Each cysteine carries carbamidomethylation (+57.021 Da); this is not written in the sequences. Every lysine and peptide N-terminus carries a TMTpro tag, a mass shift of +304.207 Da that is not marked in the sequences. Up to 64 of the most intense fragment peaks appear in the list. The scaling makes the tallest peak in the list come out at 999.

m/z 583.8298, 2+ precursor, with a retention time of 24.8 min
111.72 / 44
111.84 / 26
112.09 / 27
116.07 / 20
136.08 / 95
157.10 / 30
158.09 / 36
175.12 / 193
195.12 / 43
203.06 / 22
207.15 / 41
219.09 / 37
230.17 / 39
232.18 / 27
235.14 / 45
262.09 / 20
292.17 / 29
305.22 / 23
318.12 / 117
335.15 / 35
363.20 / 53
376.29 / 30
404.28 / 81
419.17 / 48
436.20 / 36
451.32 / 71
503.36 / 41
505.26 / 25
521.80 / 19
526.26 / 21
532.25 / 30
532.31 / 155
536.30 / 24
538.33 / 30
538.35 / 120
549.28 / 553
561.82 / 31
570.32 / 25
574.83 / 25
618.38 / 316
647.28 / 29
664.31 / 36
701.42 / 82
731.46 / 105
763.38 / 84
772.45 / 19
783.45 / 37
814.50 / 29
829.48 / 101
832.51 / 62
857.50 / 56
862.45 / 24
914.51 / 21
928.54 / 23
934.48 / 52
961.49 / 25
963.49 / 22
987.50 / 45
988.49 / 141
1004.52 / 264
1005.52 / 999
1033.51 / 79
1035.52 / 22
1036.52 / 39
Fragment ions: 175.12 y(1) +R, 335.15 y(2) +C, 436.20 y(3) +T, 549.28 y(4) +L, 664.31 y(5) +D, 763.38 y(6) +V, 404.28 b(1) +V, 503.36 b(2) +V, 618.38 b(3) +D, 731.46 b(4) +L, 832.51 b(5) +T, 158.09 y(1)-NH3, 318.12 y(2)-NH3, 419.17 y(3)-NH3, 532.25 y(4)-NH3, 647.28 y(5)-NH3, 814.50 b(5)-H2O, 376.29 a(1), 574.83 prec-H2O(2+), 112.09 R-NH3 immonium, 305.22 cleaved tag
Best match: VVDLTCR
ID confidence: 0.99
Chemical formula: C43[13C]7H88N12[15N]2O15S; Peptide ends: one end was not made by the enzyme

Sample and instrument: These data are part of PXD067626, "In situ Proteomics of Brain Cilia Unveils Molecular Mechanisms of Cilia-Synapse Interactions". Taxonomy: Mus musculus. The digestion used trypsin. The peptide ions were fragmented by HCD.